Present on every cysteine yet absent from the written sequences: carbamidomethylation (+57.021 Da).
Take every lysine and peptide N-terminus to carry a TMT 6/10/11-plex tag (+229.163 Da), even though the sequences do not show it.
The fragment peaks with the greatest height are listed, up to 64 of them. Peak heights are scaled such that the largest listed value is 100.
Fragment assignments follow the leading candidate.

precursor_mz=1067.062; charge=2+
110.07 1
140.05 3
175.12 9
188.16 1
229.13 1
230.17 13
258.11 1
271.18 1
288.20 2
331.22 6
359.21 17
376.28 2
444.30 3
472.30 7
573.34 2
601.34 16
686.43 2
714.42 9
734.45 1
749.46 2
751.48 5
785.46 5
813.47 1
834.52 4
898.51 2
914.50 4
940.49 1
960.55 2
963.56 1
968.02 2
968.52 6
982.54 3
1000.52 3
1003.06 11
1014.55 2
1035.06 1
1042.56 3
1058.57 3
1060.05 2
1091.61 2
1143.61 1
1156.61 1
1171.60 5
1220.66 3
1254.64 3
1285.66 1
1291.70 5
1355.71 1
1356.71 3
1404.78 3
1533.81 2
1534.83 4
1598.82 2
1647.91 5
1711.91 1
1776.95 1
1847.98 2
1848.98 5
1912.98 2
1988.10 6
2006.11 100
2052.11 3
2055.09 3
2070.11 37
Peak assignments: 175.12 y1, 288.20 y2, 359.21 b1, 472.30 b2, 601.34 b3, 714.42 b4, 785.46 b5, 914.50 b6, 1042.56 b7, 1171.60 b8, 271.18 y2-NH3, 751.48 y7-CH4SO, 898.51 y8-CH4SO, 1254.64 b9-CH4SO, 331.22 a1, 444.30 a2, 573.34 a3, 686.43 a4, 1143.61 a8, 1035.06 prec-CH4SO++, 230.17 whole tag
First choice: EIEIAEQEM[Oxidation]PGLM[Oxidation]LLR, 95%
Theoretical neutral mass: 2132.1060 Da; Bond coverage: 10 of 15; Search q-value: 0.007; Source protein: Adenosylhomocysteinase (NEMVEDRAFT_v1g192745, A7SRK8); Organism: Nematostella vectensis

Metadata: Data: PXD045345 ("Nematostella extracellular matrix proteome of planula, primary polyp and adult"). Organism of origin: Nematostella vectensis. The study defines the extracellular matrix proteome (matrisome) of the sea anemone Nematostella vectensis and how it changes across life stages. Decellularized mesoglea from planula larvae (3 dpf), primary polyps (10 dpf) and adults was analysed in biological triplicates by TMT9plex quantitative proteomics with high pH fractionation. Sample details: material: decellularized mesoglea (extracellular matrix). The protease used was trypsin. Run on Q Exactive.